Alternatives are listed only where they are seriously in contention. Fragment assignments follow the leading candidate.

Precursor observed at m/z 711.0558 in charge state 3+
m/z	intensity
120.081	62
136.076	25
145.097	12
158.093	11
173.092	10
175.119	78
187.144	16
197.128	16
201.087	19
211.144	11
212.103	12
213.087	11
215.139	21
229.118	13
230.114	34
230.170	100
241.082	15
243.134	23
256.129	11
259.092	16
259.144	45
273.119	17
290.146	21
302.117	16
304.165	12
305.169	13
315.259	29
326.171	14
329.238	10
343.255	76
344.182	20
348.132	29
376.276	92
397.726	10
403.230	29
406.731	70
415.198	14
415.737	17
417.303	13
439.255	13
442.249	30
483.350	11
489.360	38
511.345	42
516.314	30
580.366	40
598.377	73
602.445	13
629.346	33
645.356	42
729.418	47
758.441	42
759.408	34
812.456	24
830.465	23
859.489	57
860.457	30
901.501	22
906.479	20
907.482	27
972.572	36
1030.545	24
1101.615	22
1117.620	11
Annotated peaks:
* 175.119 = y1 +R
* 290.146 = y2 +D
* 403.230 = y3 +L
* 516.314 = y4 +I
* 645.356 = y5 +E
* 758.441 = y6 +L
* 859.489 = y7 +T
* 972.572 = y8 +L
* 1101.615 = y9 +E
* 343.255 = b1 +(+229.16)-I
* 511.345 = b3 +PA
* 598.377 = b4 +S
* 729.418 = b5 +M
* 830.465 = b6 +T
* 901.501 = b7 +A
* 1030.545 = b8 +E
* 158.093 = y1-NH3
* 273.119 = y2-NH3
* 580.366 = b4-H2O
* 812.456 = b6-H2O
* 315.259 = a1
* 483.350 = a3
* 145.097 = internal TA-CO
* 173.092 = internal TA
* 187.144 = internal LT-CO
* 197.128 = internal LT-H2O
* 201.087 = internal AE
* 215.139 = internal LT
* 229.118 = internal LD
* 241.082 = internal EE-H2O
* 243.134 = internal EL
* 256.129 = internal PAS
* 259.092 = internal EE
* 326.171 = internal ELT-H2O
* 344.182 = internal ELT
* 230.170 = intact tag
Candidate peptides:
  (+229.16)-IPASMTAEELTLEILDR [0.99]
Modifications: a TMT 6/10/11-plex tag on the N-terminus; Error: +0.5 ppm; Matched intensity: 60%; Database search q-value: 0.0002; Observed mass: 2130.146 Da; Order not shown by the fragments: P2-A3

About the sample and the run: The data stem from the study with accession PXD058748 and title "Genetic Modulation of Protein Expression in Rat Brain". Organism: Rattus norvegicus. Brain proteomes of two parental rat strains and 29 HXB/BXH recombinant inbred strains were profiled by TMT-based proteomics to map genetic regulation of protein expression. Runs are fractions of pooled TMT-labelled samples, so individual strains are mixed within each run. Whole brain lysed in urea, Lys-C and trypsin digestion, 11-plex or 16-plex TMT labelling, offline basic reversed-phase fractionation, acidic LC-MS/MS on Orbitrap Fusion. Experimental condition: material: whole brain. Proteolytic enzyme: trypsin. Instrument: Orbitrap Fusion; fragmentation: HCD.